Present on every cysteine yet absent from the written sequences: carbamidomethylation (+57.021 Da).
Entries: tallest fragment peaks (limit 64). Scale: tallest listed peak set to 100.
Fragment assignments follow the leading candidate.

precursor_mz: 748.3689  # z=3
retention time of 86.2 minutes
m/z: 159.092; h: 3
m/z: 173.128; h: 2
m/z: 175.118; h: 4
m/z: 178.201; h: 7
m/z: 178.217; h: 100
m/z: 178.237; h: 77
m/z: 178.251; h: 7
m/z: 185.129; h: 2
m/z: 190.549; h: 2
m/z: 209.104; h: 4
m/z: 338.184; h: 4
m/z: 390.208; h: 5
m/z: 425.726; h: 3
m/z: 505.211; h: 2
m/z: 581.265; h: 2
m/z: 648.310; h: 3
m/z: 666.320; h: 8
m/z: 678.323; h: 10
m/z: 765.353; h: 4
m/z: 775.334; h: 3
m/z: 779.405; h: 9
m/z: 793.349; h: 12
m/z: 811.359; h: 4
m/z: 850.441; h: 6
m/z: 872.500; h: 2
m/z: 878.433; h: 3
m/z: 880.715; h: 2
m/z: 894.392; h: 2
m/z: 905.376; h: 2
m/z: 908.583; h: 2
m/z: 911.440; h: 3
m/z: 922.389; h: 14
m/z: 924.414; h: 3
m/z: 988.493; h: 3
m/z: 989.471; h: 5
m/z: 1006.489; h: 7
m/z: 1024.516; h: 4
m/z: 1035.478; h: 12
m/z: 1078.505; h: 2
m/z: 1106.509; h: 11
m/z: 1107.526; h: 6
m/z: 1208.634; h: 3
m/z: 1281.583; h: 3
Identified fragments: y7 (922.389); y6 (793.349); y8 (1035.478); y9 (1106.509); y5 (678.323); b7 (779.405); b6 (666.320); b10-H2O (1006.489); b8 (850.441); b7(2+) (390.208); b10 (1024.516); b2 (209.104); y2 (338.184); y1 (175.118); b8(2+) (425.726); y6-H2O (775.334); b6-H2O (648.310); b12 (1208.634); y7-NH3 (905.376); y4 (581.265)
Candidates, best first:
- AHLESQLASSLALES[Formyl]PNEYR - 90%
Modified residues: formylation on S15 | Chemical formula: C96H151N27O35 | Mass error: -0.8 ppm | Cleavages seen: 13 of 19 | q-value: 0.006 | Neutral mass: 2242.085 Da

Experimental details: The material is from Arabidopsis thaliana. Conditions of this sample: strain: Col-0; method: IP-MS, 140 min gradient, Orbitrap. Enzyme: trypsin. Fragmentation mode: HCD.